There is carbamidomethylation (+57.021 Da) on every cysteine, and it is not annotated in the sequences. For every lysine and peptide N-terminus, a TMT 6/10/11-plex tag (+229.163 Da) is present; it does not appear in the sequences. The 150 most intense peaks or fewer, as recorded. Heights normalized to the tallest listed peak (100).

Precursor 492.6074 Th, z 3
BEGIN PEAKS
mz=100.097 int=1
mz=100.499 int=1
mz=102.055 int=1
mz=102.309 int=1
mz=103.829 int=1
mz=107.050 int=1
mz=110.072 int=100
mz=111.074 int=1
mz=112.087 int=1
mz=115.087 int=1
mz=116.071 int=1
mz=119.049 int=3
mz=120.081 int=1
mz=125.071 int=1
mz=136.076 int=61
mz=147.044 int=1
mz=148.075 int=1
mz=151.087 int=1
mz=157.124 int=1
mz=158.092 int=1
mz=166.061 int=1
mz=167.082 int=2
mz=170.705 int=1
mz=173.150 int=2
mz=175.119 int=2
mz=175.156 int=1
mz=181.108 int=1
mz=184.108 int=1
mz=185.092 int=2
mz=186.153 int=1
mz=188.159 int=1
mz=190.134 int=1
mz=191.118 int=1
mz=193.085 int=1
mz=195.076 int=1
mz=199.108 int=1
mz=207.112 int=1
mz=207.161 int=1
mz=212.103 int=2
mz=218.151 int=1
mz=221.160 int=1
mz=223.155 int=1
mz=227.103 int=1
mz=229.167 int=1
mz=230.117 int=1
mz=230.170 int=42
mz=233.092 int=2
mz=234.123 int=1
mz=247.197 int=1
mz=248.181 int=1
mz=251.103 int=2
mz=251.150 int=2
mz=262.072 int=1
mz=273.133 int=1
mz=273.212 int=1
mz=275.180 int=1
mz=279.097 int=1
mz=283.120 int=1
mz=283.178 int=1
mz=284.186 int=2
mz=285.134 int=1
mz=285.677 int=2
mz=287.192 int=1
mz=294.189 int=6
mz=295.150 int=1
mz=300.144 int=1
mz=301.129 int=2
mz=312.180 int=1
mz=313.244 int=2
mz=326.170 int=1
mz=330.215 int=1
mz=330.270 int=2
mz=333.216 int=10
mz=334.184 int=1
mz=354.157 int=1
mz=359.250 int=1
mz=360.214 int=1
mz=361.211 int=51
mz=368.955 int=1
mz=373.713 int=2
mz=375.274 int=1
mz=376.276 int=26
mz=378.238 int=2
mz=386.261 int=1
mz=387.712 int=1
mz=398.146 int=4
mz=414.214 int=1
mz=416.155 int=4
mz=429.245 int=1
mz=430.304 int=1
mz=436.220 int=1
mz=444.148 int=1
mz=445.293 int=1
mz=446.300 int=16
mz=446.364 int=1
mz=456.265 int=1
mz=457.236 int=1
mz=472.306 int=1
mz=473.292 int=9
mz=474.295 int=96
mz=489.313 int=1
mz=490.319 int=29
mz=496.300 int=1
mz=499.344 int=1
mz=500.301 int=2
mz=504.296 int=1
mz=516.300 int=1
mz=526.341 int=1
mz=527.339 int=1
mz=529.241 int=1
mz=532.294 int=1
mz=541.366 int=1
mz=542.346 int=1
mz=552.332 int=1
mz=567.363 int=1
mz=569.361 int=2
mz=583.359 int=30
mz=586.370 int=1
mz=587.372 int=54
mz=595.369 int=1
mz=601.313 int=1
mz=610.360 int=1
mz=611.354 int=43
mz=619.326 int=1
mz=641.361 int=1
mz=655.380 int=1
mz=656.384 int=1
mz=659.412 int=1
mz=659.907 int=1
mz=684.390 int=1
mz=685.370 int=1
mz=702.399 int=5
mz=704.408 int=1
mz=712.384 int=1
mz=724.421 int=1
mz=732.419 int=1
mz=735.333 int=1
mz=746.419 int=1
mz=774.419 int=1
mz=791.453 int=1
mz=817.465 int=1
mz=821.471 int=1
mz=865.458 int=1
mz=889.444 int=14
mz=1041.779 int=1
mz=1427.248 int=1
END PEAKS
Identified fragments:
110.072 immonium H
111.074 immonium H+i
136.076 immonium Y
184.108 int. PN-CO
212.103 int. PN
223.155 int. LH-CO
230.170 tag ion
251.103 int. YD-CO
251.150 int. LH
273.133 int. HY-CO
279.097 int. YD
285.677 y3-NH3^2
294.189 y3^2
301.129 int. HY
333.216 a1
359.250 y1-NH3
361.211 b1
376.276 y1
387.712 b4^2
414.214 int. LHY
416.155 int. HYD
436.220 b5-H2O^2
446.300 a2
472.306 y2-H2O
473.292 y2-NH3
474.295 b2
490.319 y2
529.241 int. LHYD
569.361 y3-H2O
583.359 a3
587.372 y3
611.354 b3
684.390 y4-H2O
685.370 y4-NH3
702.399 y4
746.419 a4
774.419 b4
865.458 y5
889.444 b5
Likeliest peptide: MLHYDPNK
P(correct): 0.99
Modified residues: only the fixed ones; Chemical formula: C61[13C]8H108N14[15N]2O17S; Share of listed intensity explained: 89%; Backbone bonds with an ion: 7 of 7; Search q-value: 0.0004; Protein: Cyclin-dependent kinase 2 (CDK2, P24941); Protein positions: 266-273; Species: Homo sapiens; Observed mass: 1474.800 Da

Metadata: The sample material stems from Homo sapiens. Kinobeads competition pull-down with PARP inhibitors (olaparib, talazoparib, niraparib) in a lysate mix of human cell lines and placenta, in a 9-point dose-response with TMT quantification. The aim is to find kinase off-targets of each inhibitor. Conditions of this sample: material: lysate mix of HEK293, K-562, HepG2 cells and placenta; method: kinobeads pull-down, TMT labelled. enzyme=trypsin.